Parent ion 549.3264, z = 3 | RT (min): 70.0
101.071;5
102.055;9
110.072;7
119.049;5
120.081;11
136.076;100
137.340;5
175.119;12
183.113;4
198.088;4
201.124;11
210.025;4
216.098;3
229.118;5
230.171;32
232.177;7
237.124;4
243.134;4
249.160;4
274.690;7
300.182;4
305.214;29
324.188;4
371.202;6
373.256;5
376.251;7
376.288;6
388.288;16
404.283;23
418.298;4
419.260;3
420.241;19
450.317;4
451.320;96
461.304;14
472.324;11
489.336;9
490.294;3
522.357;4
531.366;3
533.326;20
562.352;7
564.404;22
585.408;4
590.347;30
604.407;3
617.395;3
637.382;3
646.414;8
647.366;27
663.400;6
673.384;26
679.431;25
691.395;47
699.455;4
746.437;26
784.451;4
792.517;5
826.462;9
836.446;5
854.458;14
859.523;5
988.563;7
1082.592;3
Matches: {"[+304.2071]-VGETYLDLK[+304.2071]": "99%"}
Molecular formula: C63[13C]14H126N12[15N]4O22; Precursor error: -0.6 ppm; Intensity explained: 59%; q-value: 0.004; Precursor neutral mass: 1644.957 Da
Peak annotations:
y1	451.320
y2	564.404
y3	679.431
y4	792.517
b1	404.283
b2	461.304
b3	590.347
b4	691.395
b5	854.458
b4-H2O	673.384
b5-H2O	836.446
a1	376.288
a3	562.352
a4	663.400
a5	826.462
int(LD-CO)	201.124
int(LD)	229.118
immonium E	102.055
immonium Y	136.076
cleaved tag	305.214

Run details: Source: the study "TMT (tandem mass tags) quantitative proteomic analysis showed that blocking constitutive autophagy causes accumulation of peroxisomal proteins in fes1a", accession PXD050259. The specimen is from Arabidopsis thaliana. Sample conditions: material: seedlings; medium: MS solid medium. Proteins were proteolysed with trypsin. For these measurements the instrument was Q Exactive HF and fragmentation was done by HCD.